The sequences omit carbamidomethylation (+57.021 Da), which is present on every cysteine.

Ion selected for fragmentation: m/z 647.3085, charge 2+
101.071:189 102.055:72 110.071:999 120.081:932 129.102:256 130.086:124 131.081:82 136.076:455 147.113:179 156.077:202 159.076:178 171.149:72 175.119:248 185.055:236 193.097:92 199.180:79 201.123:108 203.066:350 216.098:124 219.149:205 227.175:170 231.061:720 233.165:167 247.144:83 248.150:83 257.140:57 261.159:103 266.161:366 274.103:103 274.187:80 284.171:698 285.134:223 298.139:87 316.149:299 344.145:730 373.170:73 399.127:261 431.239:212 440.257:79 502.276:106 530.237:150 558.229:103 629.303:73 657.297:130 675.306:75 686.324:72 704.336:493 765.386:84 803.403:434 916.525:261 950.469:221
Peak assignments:
110.071	Imm-H
120.081	Imm-F
344.145	b3
231.061	b2
284.171	y2
704.336	y6
803.403	y7
266.161	y2-H2O
203.066	a2
316.149	a3
129.102	y1-H2O
285.134	internal-FH
950.469	y8
431.239	y3
219.149	internal-FV-CO
147.113	y1
233.165	internal-LF-CO
130.086	y1-NH3
502.276	y4
274.103	internal-SDA
261.159	internal-LF
247.144	internal-FV
373.170	internal-VSDA
686.324	y6-H2O
257.140	internal-FH-CO
Best match: DDLFVSDAFHK
Confidence: 0.99
Mods: none
Monoisotopic mass: 1292.6037 Da
Mass error: -1.0 ppm
Matched intensity: 68%
Bonds covered: 8 of 10

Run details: Sample source (organism): Rattus norvegicus. Sample conditions: method: nanoLC-MS/MS, data-dependent acquisition, label-free. The digestion used trypsin.